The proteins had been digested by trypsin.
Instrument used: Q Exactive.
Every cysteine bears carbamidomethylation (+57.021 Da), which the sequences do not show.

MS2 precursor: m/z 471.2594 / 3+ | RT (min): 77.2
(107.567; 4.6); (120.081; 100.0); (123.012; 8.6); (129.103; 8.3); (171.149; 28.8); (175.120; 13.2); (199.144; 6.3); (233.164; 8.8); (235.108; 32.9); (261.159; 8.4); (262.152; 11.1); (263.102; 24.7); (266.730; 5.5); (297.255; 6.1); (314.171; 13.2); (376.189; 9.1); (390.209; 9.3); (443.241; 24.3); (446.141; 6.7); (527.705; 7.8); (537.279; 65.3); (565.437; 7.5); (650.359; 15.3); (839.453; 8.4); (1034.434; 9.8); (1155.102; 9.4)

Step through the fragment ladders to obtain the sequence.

At charge 3+, a precursor m/z of 471.2594 gives a neutral mass of 1410.756 Da.

y ladder from the C-terminus, baseline water + proton = 19.018:
y1 175.120: +156.102 = R
y2 262.152: +87.032 = S
y3 390.209: +128.057 = Q
y4 537.279: +147.070 = F
y5 650.359: +113.080 = L/I
MH+ minus the last y ion: 761.40 = unidentified residues

Reading the b ions from the N-terminus, with a proton (1.007) as the start:
b2 199.144: +198.137 = possibly V + V
b3 314.171: +115.027 = D

The complement of y 650.359 lies 448.24 from b 314.171: unidentified residues

These steps get as far as {198.137}D{448.24}LFQSR, leaving the gaps open. L is written for L/I.

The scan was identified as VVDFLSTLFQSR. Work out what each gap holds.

VV accounts for the 198.137 gap (calc. 198.137).
FLST accounts for the 448.24 gap (calc. 448.232).
Whole peptide: calculated 1410.751 Da, measured 1410.756.

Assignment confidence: almost certain
What each peak is:
175.120  y1
262.152  y2
390.209  y3
537.279  y4
650.359  y5
199.144  b2
314.171  b3
171.149  a2
233.164  int(FL-CO)
235.108  int(DF-CO)
261.159  int(FL)
263.102  int(DF)
376.189  int(DFL)
120.081  immonium F